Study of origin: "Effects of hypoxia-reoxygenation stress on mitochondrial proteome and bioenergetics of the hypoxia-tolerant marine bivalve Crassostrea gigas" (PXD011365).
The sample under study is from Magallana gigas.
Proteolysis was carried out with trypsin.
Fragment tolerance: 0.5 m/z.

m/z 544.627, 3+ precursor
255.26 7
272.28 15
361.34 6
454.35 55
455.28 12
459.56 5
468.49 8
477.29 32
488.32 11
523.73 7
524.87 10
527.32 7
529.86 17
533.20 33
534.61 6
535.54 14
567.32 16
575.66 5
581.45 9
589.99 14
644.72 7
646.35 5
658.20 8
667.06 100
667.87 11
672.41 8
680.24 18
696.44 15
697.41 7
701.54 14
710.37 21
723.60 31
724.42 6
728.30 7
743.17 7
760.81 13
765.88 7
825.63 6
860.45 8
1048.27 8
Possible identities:
- WIDKYTEELPPLK - 99%
Chemical formula: C78H118N16O22
Calculated mass: 1630.8607 Da
Matched intensity: 51%
Bonds covered: 6 of 12
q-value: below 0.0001
Source protein: Corrinoid adenosyltransferase MMAB (A0A8W8K0X1)
Explained peaks:
255.26 7 unassigned
272.28 15 b4²⁺ or a2
361.34 6 unassigned
454.35 55 y4
455.28 12 y4 M+1
459.56 5 unassigned
468.49 8 unassigned
477.29 32 unassigned
488.32 11 unassigned
523.73 7 unassigned
524.87 10 unassigned
527.32 7 unassigned
529.86 17 unassigned
533.20 33 b8²⁺
534.61 6 unassigned
535.54 14 unassigned
567.32 16 y5
575.66 5 unassigned
581.45 9 unassigned
589.99 14 b9²⁺
644.72 7 unassigned
646.35 5 unassigned
658.20 8 unassigned
667.06 100 y11²⁺
667.87 11 unassigned
672.41 8 unassigned
680.24 18 unassigned
696.44 15 y6
697.41 7 y6 M+1
701.54 14 unassigned
710.37 21 unassigned
723.60 31 y12²⁺
724.42 6 unassigned
728.30 7 unassigned
743.17 7 unassigned
760.81 13 unassigned
765.88 7 unassigned
825.63 6 y7
860.45 8 unassigned
1048.27 8 unassigned